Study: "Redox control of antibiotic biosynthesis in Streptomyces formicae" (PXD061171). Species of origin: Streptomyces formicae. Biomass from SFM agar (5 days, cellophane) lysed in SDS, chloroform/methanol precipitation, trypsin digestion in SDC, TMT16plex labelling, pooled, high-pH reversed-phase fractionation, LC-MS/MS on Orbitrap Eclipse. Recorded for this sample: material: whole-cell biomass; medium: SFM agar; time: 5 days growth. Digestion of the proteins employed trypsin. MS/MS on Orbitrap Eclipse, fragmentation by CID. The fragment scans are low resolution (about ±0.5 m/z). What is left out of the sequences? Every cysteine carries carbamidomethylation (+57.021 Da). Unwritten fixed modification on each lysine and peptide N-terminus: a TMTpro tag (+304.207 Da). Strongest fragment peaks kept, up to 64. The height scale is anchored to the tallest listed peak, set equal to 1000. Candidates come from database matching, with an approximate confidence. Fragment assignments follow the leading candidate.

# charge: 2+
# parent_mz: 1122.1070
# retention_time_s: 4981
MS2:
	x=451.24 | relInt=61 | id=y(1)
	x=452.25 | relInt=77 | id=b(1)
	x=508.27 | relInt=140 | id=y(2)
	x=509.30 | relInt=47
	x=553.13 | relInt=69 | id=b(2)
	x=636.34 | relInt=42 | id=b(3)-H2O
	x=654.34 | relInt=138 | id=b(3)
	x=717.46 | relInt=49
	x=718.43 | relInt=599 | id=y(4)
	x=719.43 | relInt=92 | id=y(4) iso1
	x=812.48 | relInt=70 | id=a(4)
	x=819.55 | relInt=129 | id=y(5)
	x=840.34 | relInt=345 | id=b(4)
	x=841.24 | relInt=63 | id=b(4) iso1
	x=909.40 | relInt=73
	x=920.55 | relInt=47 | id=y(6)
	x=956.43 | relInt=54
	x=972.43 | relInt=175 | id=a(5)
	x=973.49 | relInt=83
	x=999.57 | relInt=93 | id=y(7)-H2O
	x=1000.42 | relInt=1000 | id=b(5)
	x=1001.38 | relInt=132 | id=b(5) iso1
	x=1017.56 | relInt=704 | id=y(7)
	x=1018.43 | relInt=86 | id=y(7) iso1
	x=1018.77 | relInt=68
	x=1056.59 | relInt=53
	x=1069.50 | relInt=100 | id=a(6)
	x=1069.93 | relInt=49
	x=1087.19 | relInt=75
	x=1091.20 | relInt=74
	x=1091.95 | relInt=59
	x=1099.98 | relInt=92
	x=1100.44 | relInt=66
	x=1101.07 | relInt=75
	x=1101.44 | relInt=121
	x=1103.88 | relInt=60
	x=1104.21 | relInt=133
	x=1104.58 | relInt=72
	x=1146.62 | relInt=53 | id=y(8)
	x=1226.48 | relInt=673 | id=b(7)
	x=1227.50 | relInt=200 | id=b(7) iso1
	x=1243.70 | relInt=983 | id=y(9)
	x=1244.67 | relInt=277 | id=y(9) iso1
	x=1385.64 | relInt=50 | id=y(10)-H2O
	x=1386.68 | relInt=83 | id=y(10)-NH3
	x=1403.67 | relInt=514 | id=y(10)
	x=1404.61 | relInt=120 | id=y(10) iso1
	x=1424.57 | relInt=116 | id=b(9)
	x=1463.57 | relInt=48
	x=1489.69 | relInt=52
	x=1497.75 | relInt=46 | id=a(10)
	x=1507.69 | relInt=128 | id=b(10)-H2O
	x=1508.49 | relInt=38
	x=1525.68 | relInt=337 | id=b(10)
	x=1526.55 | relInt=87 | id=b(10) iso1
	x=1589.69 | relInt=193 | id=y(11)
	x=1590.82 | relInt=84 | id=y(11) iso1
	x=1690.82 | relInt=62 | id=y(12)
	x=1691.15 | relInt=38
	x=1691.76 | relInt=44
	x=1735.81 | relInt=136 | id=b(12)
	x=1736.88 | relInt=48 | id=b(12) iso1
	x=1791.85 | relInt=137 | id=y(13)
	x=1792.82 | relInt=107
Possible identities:
* FTTWCPEPTTPLGK | 99%
Modified residues: only the fixed ones
Elemental formula: C91[13C]14H161N19[15N]4O28S
Theoretical neutral mass: 2242.1953 Da
Mass error: +1.8 ppm
Intensity explained: 84%
Backbone bonds with an ion: 12 of 13
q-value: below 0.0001
Precursor neutral mass: 2242.199 Da
Order not fixed by the main ion series: P11-L12